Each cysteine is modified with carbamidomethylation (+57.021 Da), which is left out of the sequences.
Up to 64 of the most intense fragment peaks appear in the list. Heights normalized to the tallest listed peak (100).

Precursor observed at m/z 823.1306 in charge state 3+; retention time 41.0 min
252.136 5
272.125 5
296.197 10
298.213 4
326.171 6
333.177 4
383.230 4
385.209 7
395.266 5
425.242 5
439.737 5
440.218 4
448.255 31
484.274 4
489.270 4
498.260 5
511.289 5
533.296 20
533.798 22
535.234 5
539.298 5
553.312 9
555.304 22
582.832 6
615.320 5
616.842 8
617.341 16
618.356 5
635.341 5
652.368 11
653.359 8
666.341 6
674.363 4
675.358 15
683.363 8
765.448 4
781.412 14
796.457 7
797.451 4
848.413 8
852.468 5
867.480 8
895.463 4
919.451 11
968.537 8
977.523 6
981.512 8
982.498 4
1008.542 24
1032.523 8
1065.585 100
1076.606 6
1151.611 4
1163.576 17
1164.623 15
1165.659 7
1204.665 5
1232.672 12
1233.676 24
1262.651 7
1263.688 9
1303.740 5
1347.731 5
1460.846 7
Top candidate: LNPDIVLDGAPVVVPTALQPWPR, 99%
Error: +2.6 ppm | Share of listed intensity explained: 48% | Cleavages seen: 12 of 22 | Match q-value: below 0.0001 | Order not shown by the fragments: L1-D4, I5-V6, D8-A10, P11-V12, P20-R23
Annotated peaks: {"296.197": "internal-PVV", "298.213": "internal-VVV", "326.171": "internal-PDI", "383.230": "internal-PTAL", "395.266": "internal-PVVV", "425.242": "internal-PDIV", "440.218": "b4", "511.289": "internal-PTALQ", "533.296": "y9^2", "533.798": "y9^2 13C", "555.304": "y4", "582.832": "y10^2", "635.341": "b6-NH3", "652.368": "b6", "666.341": "y5-NH3", "683.363": "y5", "765.448": "b7", "796.457": "y6", "867.480": "y7", "968.537": "y8", "1008.542": "b10", "1065.585": "y9", "1204.665": "b12", "1303.740": "b13"}
Probably co-isolated: EAALVMIADAVEASTR, 2+, precursor 823.92. Ions: b3 272.125, b4 385.209, b5 484.274, b6 615.320, y8 848.413, y9 919.451, y11 1163.576, y12 1262.651

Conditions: This sample is of Myxococcus xanthus DK 1622 origin. Conditions of this sample: strain: DK1622 background; material: cells. Proteolytic enzyme: trypsin. MS/MS on Orbitrap Exploris 480, fragmentation by HCD.